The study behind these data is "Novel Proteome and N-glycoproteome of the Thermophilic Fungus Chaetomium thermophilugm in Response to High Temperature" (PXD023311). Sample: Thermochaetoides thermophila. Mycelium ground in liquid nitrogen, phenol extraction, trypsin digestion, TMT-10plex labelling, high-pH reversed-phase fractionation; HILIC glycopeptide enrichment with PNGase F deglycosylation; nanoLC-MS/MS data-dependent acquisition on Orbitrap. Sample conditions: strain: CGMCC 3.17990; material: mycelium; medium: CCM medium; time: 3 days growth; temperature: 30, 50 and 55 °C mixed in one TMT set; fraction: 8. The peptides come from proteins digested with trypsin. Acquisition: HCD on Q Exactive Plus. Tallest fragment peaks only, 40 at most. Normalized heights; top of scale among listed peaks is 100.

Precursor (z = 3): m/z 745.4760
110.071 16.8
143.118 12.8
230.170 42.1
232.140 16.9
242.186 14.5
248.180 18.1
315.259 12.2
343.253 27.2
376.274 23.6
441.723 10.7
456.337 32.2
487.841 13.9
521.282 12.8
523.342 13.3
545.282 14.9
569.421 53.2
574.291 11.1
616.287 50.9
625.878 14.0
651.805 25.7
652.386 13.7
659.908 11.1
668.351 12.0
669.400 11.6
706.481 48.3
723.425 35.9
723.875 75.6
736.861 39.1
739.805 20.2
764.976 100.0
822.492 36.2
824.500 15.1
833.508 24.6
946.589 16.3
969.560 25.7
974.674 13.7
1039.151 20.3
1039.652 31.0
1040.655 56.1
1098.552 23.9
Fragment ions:
y1 376.27
y5 974.67
y5²⁺ 487.84
y8²⁺ 659.91
y10²⁺ 764.98
y11²⁺ 833.51
y13²⁺ 946.59
b1 343.25
b2 456.34
b3 569.42
b4 706.48
y11-H2O²⁺ 824.50
a1 315.26
precursor-NH3³⁺ 739.81
Imm-H 110.07
tag ion 230.17
First choice: [+229.1629]-IIIHPLNTEGALK[+229.1629]K[+229.1629]
Confidence: very high
Other candidates: none found
Mods: a TMT 6/10/11-plex tag on the N-terminus, a TMT 6/10/11-plex tag on K13 and a TMT 6/10/11-plex tag on K14 | Mass error: -3.1 ppm | Share of listed intensity explained: 44% | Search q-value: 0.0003 | Protein match: 60S ribosomal protein L25-like protein (CTHT_0023650, G0S507)